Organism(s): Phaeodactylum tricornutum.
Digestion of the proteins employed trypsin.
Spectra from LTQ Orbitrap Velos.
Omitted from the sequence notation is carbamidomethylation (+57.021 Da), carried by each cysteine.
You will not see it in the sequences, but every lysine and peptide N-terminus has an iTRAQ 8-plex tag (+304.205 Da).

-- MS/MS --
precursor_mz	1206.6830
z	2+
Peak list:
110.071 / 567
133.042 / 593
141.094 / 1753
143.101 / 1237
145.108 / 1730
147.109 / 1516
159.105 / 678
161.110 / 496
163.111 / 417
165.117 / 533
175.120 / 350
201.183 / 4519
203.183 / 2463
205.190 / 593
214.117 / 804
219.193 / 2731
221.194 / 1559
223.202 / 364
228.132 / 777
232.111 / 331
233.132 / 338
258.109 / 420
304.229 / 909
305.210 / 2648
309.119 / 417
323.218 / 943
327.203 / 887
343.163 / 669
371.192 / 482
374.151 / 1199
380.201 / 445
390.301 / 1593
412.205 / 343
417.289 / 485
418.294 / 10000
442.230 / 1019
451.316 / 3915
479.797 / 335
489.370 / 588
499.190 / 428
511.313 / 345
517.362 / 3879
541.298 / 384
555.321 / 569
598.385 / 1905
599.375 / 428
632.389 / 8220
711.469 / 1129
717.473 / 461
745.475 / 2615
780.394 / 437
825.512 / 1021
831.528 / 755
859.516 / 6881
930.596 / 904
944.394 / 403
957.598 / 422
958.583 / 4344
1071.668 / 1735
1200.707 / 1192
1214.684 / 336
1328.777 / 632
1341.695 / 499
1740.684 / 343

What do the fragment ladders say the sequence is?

The precursor has m/z 1206.6830 and charge 2+, which gives a neutral mass of 2411.351 Da.

Take water plus a proton (19.018) as the start and read the y series from the C-terminus:
y1 451.316: +432.298 = K(+304.21)
y2 598.385: +147.069 = F
y3 711.469: +113.084 = L/I
y4 825.512: +114.043 = N
y? 1341.695: +516.183 = residues left unassigned
Between the last y ion and the whole peptide (MH+): 1070.66 = residues left unassigned

The b series goes from the N-terminus, and its starting value is a proton (1.007):
b1 418.294: +417.287 = L/I with the terminal +304.21
b2 517.362: +99.068 = V
b3 632.389: +115.027 = D
b4 745.475: +113.086 = L/I
b5 859.516: +114.041 = N
b6 958.583: +99.067 = V
b7 1071.668: +113.085 = L/I
b8 1200.707: +129.039 = E
b9 1328.777: +128.070 = Q

From b 1328.777, y 825.512 and the neutral mass: 259.08 = residues left unassigned

From these steps alone: LVDLNVLEQ<gap 259.08>NLFK. Read L as L or I.

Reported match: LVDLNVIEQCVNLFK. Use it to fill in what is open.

259.08: C[Carbamidomethyl]V, 259.099 by calculation
The whole peptide comes to 2411.371 Da, against 2411.351 measured.

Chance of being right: 0.99
Assignments:
| m/z | ion |
|---|---|
| 451.316 | y1 |
| 598.385 | y2 |
| 711.469 | y3 |
| 825.512 | y4 |
| 1341.695 | y8 |
| 418.294 | b1 |
| 517.362 | b2 |
| 632.389 | b3 |
| 745.475 | b4 |
| 859.516 | b5 |
| 958.583 | b6 |
| 1071.668 | b7 |
| 1200.707 | b8 |
| 1328.777 | b9 |
| 390.301 | a1 |
| 489.370 | a2 |
| 717.473 | a4 |
| 214.117 | NV internal |
| 228.132 | LN internal |
| 258.109 | EQ internal |
| 327.203 | LNV internal |
| 371.192 | IEQ internal |
| 442.230 | VDLN internal |
| 133.042 | C(cam) immonium |
| 305.210 | tag ion |